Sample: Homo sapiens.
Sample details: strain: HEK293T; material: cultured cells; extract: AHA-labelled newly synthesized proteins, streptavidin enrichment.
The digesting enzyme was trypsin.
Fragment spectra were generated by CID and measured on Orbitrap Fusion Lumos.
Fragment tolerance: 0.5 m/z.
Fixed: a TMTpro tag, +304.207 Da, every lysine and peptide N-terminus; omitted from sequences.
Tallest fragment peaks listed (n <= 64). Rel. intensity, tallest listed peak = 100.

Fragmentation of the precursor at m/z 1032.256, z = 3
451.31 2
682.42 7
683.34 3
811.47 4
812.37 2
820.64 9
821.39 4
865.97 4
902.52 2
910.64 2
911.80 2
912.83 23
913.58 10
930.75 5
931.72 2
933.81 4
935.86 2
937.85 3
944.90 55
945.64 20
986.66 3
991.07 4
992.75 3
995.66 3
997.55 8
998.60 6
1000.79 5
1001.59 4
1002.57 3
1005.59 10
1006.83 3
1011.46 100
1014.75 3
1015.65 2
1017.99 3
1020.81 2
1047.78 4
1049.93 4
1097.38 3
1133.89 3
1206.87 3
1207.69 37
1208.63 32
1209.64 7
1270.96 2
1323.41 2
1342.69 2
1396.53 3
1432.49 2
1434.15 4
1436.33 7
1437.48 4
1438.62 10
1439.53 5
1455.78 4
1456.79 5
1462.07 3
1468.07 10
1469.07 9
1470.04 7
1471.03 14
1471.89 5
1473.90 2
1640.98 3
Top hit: SYSM[Oxidation]IVNNLLKPISVEGSSK, 0.99
Calculated monoisotopic mass: 3093.7566 Da | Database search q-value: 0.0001 | Source protein: Calcyclin-binding protein (CACYBP, Q9HB71) | Measured neutral mass: 3093.746 Da | Residues whose order the peaks leave open: S1-I5, P12-I13, G17-S19
Marked peaks: 944.90 b11 2+ | 1207.69 y9 | 1208.63 y9 13C | 1438.62 b10-NH3 | 820.64 y10 2+ | 997.55 y7 | 682.42 y4 | 998.60 y7 13C | 1439.53 b10-NH3 13C | 1456.79 b10 13C | 811.47 y5 | 1455.78 b10 | 1047.78 y14 2+ | 933.81 y12 2+ | 683.34 y4 13C | 451.31 y1 | 1342.69 b9 | 910.64 y6 | 812.37 y5 13C | 902.52 b5